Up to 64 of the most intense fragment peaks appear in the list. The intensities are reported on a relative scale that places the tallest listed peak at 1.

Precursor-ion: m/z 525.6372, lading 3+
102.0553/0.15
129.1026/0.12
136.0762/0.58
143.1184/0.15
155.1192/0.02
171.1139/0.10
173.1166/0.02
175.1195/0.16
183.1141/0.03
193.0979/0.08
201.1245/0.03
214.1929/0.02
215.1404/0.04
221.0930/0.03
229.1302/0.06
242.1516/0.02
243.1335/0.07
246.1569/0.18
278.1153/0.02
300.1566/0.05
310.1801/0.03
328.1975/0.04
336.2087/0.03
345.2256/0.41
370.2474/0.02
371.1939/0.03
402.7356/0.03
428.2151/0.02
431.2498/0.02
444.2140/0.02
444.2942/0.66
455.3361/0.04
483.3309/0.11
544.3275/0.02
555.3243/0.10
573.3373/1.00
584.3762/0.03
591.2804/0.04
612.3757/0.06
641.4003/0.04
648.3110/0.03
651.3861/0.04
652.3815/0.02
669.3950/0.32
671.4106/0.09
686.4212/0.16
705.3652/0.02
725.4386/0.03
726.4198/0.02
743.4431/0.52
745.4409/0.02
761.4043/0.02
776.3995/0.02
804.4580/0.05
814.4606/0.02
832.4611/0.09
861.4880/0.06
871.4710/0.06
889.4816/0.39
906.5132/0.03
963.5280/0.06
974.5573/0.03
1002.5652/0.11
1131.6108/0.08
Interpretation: KIAGLEGYGLEVVAR
Match probability: 0.99
Modifications: none; Formula: C71H119N19O21; Error: +4.4 ppm; Share of listed intensity explained: 90%
Ion assignments:
102.06,imm. E
136.08,imm. Y
143.12,GL-CO internal
171.11,GL internal
173.12,y3++
175.12,y1
193.10,GY-CO internal
214.19,a2
215.14,LE-CO internal
221.09,GY internal
229.13,y2-NH3
242.15,IAG internal
243.13,LE internal
246.16,y2
278.12,GYG internal
300.16,GLE internal
328.20,y3-NH3
345.23,y3
370.25,b4
371.19,AGLE internal
444.29,y4
455.34,a5
483.33,b5
555.32,y5-H2O
573.34,y5
584.38,a6
612.38,b6
641.40,a7
651.39,b7-H2O
669.40,b7
686.42,y6
725.44,y7-H2O
726.42,y7-NH3
743.44,y7
832.46,b8
861.49,a9
871.47,b9-H2O
889.48,b9
906.51,y8
963.53,y9
1002.57,b10
1131.61,b11

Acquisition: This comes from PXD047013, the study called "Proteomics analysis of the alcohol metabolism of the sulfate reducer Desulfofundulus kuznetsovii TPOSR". The analysed material came from Desulfofundulus sp. TPOSR. Recorded for this sample: strain: TPOSR (DSM 110707); genome: GCF_011393055.1; material: cells; treatment: lactate (20 mM) as electron donor; time: mid-exponential phase. The digestion used trypsin. Instrument: Orbitrap Exploris 480; fragmentation: HCD.